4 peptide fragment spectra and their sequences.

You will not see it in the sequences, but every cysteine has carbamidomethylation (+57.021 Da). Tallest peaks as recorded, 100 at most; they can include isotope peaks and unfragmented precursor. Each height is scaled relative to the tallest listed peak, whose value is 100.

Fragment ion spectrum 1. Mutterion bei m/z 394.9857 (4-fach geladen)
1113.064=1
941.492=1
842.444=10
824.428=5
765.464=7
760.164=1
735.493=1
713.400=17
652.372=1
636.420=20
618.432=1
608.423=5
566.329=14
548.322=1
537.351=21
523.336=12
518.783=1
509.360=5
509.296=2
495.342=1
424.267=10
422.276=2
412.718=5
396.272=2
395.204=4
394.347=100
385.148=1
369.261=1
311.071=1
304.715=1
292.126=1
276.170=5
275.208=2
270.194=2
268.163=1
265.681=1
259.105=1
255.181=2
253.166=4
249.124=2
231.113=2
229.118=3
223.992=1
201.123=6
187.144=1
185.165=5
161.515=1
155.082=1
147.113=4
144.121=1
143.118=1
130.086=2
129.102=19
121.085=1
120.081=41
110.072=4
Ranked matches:
1) VLRPGIVEFGSFKK (99%)
Intensity explained: 54%
Cleavages seen: 9 of 13
Protein: PUA domain containing protein (NVIE_005300, A0A060HMC6)
Residues: 75-88
Assigned peaks: 147.113 [y1]; 275.208 [y2]; 422.276 [y3]; 566.329 [y5]; 713.400 [y6]; 842.444 [y7]; 369.261 [b3]; 523.336 [b5]; 636.420 [b6]; 735.493 [b7]; 129.102 [y1-H2O]; 130.086 [y1-NH3]; 548.322 [y5-H2O]; 824.428 [y7-H2O]; 412.718 [y7-H2O++]; 253.166 [b5-H2O++]; 185.165 [a2]; 495.342 [a5]; 608.423 [a6]; 155.082 [int PG]; 201.123 [int VE-CO]; 229.118 [int VE]; 270.194 [int LR]; 276.170 [int FK]; 424.267 [int LRPG]; 120.081 [immonium F]; 121.085 [immonium F iso1]

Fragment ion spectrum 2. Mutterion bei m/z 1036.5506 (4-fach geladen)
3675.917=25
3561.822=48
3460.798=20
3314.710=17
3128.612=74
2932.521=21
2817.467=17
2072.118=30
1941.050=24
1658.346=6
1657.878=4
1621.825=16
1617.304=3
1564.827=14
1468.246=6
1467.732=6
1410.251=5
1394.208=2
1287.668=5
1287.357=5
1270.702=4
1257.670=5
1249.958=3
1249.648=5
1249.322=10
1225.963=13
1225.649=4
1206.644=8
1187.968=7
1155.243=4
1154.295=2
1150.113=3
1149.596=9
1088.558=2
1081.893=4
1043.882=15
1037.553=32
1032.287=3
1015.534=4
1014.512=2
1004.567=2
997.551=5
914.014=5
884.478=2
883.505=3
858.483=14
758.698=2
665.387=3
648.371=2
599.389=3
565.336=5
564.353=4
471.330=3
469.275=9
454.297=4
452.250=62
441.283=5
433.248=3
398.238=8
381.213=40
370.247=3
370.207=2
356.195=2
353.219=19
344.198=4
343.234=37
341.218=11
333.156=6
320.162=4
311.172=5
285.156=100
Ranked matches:
1) QGVLALTFANPVDYDKILEDDRLSIVGLNDMQAGKPVK (90%)
Intensity explained: 71%
Cleavages seen: 17 of 37
Protein: Aconitate hydratase (aco, A0A060HP07)
Residues: 685-722
Assigned peaks: 343.234 [y3]; 471.330 [y4]; 599.389 [y6]; 858.483 [y8]; 1257.670 [y12]; 1941.050 [y18]; 1149.596 [y21++]; 2817.467 [y25]; 2932.521 [y26]; 3128.612 [y28]; 1564.827 [y28++]; 1621.825 [y29++]; 3460.798 [y31]; 3561.822 [y32]; 1187.968 [y32+++]; 1225.649 [y33+++]; 1249.322 [y34+++]; 285.156 [b3]; 398.238 [b4]; 469.275 [b5]; 1394.208 [b25++]; 454.297 [y4-NH3]; 381.213 [b4-NH3]; 452.250 [b5-NH3]; 564.353 [b6-H2O]; 565.336 [b6-NH3]; 665.387 [b7-H2O]; 883.505 [b9-H2O]; 884.478 [b9-NH3]; 997.551 [b10-H2O]; 370.247 [a4]; 441.283 [a5]; 1032.287 [prec-NH3++++]; 311.172 [int NPV]; 320.162 [int TFA]; 333.156 [int FAN]; 341.218 [int GVLA]; 1249.648 [y34+++ iso1]

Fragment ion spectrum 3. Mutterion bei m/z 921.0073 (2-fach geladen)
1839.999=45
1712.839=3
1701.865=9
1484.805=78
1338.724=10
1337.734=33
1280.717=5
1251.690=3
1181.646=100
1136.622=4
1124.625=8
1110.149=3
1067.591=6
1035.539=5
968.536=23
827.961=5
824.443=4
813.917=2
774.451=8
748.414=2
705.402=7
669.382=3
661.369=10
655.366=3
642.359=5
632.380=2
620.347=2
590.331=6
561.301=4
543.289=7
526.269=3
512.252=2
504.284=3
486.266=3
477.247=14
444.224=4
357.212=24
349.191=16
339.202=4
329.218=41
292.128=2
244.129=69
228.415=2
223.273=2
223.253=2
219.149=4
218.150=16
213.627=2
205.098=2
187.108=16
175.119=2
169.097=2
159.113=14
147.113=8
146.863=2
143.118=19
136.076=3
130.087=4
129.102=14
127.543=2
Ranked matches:
1) SVGIFGVGGVGHLAIQMAK (99%)
Intensity explained: 78%
Cleavages seen: 16 of 18
Protein: NAD-dependent alcohol dehydrogenase (adh5, A0A060HK18)
Residues: 194-212
Assigned peaks: 147.113 [y1]; 218.150 [y2]; 349.191 [y3]; 477.247 [y4]; 590.331 [y5]; 661.369 [y6]; 774.451 [y7]; 968.536 [y9]; 1067.591 [y10]; 1124.625 [y11]; 1181.646 [y12]; 1280.717 [y13]; 1337.734 [y14]; 1484.805 [y15]; 827.961 [y17++]; 187.108 [b2]; 244.129 [b3]; 357.212 [b4]; 504.284 [b5]; 561.301 [b6]; 1251.690 [b14]; 129.102 [y1-H2O]; 130.087 [y1-NH3]; 169.097 [b2-H2O]; 339.202 [b4-H2O]; 486.266 [b5-H2O]; 543.289 [b6-H2O]; 642.359 [b7-H2O]; 159.113 [a2]; 329.218 [a4]; 205.098 [int FG]; 444.224 [int AIQM]

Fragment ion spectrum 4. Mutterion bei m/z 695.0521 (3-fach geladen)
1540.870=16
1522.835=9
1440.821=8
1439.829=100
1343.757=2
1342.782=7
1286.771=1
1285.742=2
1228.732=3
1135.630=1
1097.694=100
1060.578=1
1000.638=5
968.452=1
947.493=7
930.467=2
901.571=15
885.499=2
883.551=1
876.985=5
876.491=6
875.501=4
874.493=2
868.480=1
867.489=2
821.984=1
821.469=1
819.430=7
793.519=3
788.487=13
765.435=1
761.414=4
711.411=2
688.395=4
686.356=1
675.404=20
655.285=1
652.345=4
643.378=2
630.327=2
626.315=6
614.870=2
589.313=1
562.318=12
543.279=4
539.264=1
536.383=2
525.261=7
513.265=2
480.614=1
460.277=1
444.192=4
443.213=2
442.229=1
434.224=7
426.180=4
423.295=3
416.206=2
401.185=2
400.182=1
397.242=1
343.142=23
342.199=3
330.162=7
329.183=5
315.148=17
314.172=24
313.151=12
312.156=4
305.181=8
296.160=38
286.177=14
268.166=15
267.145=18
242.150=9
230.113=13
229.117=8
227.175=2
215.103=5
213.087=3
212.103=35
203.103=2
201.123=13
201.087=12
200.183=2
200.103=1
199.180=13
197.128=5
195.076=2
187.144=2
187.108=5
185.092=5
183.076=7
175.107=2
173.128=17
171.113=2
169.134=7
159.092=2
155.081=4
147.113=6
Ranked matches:
1) (ac)-ASIQTTPGGMPVLILKEGTK (99%)
Intensity explained: 77%
Cleavages seen: 17 of 19
Protein: Archaeal thermosome (ths5, A0A060HJE7)
Residues: 2-21
Assigned peaks: 147.113 [y1]; 305.181 [y3]; 434.224 [y4]; 562.318 [y5]; 675.404 [y6]; 788.487 [y7]; 901.571 [y8]; 1000.638 [y9]; 1097.694 [y10]; 1228.732 [y11]; 614.870 [y11++]; 1285.742 [y12]; 643.378 [y12++]; 1342.782 [y13]; 1439.829 [y14]; 1540.870 [y15]; 821.469 [y16++]; 885.499 [y17++]; 201.087 [b2]; 314.172 [b3]; 442.229 [b4]; 543.279 [b5]; 711.411 [y14-H2O++]; 876.491 [y17-H2O++]; 183.076 [b2-H2O]; 296.160 [b3-H2O]; 525.261 [b5-H2O]; 626.315 [b6-H2O]; 968.452 [b10-H2O]; 286.177 [a3]; 155.081 [int PG]; 169.134 [int PV-CO]; 173.128 [int SI-CO]; 175.107 [int TT-CO]; 185.092 [int TT-H2O]; 197.128 [int PV]; 199.180 [int LI-CO]; 201.123 [int SI]; 203.103 [int TT]; 212.103 [int PGG]; 227.175 [int LI]; 230.113 [int QT]; 242.150 [int IQ]; 313.151 [int TPGG]; 329.183 [int SIQ]; 343.142 [int PGGM]; 423.295 [int PVLI]; 536.383 [int PVLIL]; 539.264 [int PGGMPV]; 200.183 [int LI-CO iso1]; 1440.821 [y14 iso1]

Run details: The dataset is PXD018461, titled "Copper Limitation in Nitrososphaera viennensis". The analysed material came from Nitrososphaera viennensis EN76. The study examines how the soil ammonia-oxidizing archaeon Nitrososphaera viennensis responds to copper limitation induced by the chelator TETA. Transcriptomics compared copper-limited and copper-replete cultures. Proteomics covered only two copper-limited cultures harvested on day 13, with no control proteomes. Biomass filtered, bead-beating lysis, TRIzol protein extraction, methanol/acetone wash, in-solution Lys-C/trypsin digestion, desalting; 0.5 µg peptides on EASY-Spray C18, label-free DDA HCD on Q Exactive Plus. Enzyme used for proteolysis: trypsin. Instrument used: Q Exactive Plus. The software merged each recognised isotope cluster into one peak at charge 1.